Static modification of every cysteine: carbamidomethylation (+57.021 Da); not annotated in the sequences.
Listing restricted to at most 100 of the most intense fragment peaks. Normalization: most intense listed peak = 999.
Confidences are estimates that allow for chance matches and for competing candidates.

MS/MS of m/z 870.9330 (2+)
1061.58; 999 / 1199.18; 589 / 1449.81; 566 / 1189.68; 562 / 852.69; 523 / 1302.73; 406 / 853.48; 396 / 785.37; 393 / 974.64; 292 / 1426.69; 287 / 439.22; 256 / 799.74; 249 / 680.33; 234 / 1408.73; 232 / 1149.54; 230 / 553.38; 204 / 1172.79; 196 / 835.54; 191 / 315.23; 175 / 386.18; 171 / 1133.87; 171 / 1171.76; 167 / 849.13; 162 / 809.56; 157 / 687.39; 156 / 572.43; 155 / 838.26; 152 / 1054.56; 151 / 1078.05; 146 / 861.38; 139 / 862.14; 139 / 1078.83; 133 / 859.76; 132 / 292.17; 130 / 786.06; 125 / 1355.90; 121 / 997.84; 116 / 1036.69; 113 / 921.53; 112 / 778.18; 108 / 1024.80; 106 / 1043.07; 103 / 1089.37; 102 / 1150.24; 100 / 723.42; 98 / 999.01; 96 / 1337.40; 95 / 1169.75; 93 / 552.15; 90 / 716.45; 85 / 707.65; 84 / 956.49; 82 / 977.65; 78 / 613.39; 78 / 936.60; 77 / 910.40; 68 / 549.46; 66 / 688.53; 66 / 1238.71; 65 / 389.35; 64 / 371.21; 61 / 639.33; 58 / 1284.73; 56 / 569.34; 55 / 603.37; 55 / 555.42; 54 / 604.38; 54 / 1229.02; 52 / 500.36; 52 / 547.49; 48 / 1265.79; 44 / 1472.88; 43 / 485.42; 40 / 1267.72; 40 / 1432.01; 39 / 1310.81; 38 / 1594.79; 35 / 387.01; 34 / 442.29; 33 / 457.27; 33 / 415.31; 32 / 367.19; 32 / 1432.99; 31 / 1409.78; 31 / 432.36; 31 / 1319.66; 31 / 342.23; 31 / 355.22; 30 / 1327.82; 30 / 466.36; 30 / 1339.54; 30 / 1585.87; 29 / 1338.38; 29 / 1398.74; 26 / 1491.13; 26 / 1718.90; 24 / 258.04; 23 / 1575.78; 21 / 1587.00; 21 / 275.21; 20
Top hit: YQFLQSTWDSVAPAK
Assignment confidence: 99%
Close rivals: none close
PTMs: none
Precursor error: -0.3 ppm
Explained intensity: 41%
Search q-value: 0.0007
Residues the ladder does not order: Y1-Q2, T7-W8, P13-A14
Peak labels: 275.21 = b2-NH3 | 292.17 = b2 | 315.23 = y3 | 386.18 = y4 | 387.01 = y4 iso1 | 439.22 = b3 | 485.42 = y5 | 555.42 = y6-NH3 | 572.43 = y6 | 680.33 = b5 | 687.39 = y7 | 688.53 = y7 iso1 | 716.45 = y13-H2O²⁺ | 956.49 = y9-H2O | 974.64 = y9 | 1054.56 = b8 | 1061.58 = y10 | 1189.68 = y11 | 1238.71 = b10-H2O | 1284.73 = y12-H2O | 1302.73 = y12 | 1398.74 = a12 | 1408.73 = b12-H2O | 1426.69 = b12 | 1449.81 = y13 | 1594.79 = b14

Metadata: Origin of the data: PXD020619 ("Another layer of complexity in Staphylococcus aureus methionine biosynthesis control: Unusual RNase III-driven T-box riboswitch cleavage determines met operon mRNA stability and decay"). Sample species: Staphylococcus aureus subsp. aureus str. Newman. Sample conditions: strain: Newman; material: cells; medium: chemically defined medium without methionine; treatment: methionine addition after methionine deprivation; dose: 10 mM methionine. Digestion of the proteins employed trypsin. Fragments were measured at unit resolution, so match them within 0.5 m/z.